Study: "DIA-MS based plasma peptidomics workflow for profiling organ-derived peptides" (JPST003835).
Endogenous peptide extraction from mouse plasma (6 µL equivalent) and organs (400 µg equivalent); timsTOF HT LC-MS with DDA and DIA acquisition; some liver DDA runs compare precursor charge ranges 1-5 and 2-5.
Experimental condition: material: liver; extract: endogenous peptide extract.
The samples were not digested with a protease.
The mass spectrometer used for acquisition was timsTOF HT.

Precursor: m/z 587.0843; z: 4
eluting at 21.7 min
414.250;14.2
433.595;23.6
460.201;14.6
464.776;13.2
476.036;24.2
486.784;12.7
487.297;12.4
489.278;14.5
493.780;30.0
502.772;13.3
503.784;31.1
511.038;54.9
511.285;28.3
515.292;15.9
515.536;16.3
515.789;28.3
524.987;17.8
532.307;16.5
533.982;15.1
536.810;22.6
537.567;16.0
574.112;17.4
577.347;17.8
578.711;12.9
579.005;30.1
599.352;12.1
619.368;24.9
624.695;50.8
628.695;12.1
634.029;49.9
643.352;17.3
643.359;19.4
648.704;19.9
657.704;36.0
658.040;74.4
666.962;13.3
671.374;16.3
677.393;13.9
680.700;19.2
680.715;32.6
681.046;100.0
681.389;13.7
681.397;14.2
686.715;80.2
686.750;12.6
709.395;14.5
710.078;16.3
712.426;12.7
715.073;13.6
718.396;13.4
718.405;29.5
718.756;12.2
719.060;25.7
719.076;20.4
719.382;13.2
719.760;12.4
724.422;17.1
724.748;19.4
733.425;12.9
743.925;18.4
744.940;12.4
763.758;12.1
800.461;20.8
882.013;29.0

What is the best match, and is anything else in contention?
ALKSRRDTPKYGLIYHASLVG
Estimated probability: 99%
Alternatives: none in contention

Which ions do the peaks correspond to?
414.250 = b7 2+, 464.776 = b8 2+, 486.784 = y9 2+, 515.292 = y10 2+, 533.982 = b14 3+, 577.347 = b10 2+, 634.029 = b16 3+, 657.704 = b17 3+, 658.040 = b17 3+ 13C, 686.715 = b18 3+, 709.395 = y13 2+, 743.925 = b13 2+, 800.461 = b14 2+, 882.013 = b15 2+

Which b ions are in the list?
b7, b8, b10, b13, b14, b15, b16, b17 and b18.